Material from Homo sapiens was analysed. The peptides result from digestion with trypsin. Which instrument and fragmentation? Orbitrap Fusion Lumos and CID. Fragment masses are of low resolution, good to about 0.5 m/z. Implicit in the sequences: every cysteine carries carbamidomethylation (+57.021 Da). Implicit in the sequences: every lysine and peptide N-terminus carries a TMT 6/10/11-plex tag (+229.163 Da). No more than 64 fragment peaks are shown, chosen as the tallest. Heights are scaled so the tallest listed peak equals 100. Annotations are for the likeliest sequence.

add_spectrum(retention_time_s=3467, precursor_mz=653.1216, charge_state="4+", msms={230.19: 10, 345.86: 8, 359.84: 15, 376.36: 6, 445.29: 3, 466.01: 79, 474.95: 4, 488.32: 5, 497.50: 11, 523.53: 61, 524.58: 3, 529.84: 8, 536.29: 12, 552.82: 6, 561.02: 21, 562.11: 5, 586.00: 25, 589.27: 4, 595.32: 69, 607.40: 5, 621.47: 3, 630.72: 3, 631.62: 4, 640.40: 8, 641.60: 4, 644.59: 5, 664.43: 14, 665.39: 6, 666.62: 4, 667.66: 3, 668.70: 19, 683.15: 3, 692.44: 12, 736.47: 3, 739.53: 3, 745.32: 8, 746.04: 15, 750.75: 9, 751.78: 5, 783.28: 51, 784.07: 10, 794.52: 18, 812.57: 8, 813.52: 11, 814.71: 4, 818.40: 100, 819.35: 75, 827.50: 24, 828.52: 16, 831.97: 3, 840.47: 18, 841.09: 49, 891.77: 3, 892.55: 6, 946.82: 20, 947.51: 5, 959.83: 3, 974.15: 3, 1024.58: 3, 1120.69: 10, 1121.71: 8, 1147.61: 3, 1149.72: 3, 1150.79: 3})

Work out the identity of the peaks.
376.36 (y1 +K), 536.29 (y2 +C), 607.40 (y3 +A), 664.43 (y4 +G), 827.50 (y5 +Y), 1120.69 (y8 +PPV), 739.53 (y9^2+ +K), 783.28 (y10^2+ +S), 840.47 (y11^2+ +D), 946.82 (y13^2+ +PD), 750.75 (y14^3+ +K), 359.84 (b2^2+ +MK), 466.01 (b4^2+ +PD), 523.53 (b5^2+ +D), 497.50 (b7^3+ +SK), 595.32 (b10^3+ +PPV), 668.70 (b12^3+ +YG), 692.44 (b13^3+ +A), 561.02 (y8^2+ or y11^3+), 665.39 (y4 13C), 828.52 (y5 13C), 1121.71 (y8 13C)

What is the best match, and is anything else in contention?
MKPDDSKPPVYGACK (prob. 0.99)

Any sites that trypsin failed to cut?
Zero missed sites.